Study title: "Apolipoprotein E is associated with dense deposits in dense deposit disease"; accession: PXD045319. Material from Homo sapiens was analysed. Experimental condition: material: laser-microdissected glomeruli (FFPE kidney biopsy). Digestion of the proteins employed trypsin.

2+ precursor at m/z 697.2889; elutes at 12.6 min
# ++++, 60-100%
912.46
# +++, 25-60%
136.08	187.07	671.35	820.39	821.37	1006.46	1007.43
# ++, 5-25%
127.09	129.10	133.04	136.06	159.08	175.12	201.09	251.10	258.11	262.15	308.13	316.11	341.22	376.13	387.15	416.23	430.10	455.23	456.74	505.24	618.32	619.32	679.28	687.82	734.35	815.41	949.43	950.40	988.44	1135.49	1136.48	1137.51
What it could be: unidentified
Measured neutral mass: 1392.563 Da